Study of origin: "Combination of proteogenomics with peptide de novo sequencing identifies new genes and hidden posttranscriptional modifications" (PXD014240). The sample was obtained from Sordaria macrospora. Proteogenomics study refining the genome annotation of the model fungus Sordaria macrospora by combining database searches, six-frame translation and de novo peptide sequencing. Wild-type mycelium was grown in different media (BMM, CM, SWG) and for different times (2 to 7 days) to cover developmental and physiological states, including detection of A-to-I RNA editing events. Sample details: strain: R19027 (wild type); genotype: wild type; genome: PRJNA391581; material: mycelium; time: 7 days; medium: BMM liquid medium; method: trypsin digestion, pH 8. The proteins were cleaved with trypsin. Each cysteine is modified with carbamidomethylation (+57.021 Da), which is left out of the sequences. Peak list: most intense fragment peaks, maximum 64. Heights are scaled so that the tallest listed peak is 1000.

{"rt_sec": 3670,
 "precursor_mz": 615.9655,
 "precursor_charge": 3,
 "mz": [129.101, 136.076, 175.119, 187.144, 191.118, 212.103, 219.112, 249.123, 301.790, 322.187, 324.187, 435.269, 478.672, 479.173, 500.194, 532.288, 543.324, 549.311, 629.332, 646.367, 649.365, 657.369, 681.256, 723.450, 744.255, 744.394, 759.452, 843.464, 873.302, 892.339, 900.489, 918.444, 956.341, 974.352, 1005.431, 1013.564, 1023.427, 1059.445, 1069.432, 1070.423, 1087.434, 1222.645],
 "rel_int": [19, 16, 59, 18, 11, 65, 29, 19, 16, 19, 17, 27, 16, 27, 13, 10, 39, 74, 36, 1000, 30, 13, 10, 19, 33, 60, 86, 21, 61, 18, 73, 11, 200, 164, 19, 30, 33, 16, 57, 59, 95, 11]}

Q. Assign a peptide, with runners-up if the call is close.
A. AGM[+15.9949]SHDEETLIPNIFR
Estimated probability: 99%

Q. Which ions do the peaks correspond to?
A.
- y5, 646.367
- b9-18, 956.341
- b9, 974.352
- b10, 1087.434
- y6, 759.452
- y4, 549.311
- b3-64, 212.103
- b8, 873.302
- y1, 175.119
- b10-18, 1069.432
- y5-17, 629.332
- b7, 744.255
- y3, 435.269
- y2, 322.187
- b9-18^2, 478.672
- a10, 1059.445
- b5, 500.194
- y4-17, 532.288

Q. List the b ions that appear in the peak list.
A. b5, b7, b8, b9 and b10.

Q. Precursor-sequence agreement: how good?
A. Using the theoretical m/z of 615.9648, one obtains an error of +1.1 ppm.

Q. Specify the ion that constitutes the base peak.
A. What appears at m/z 646.367 is y5, namely the last 5 residues (PNIFR), charge 1+.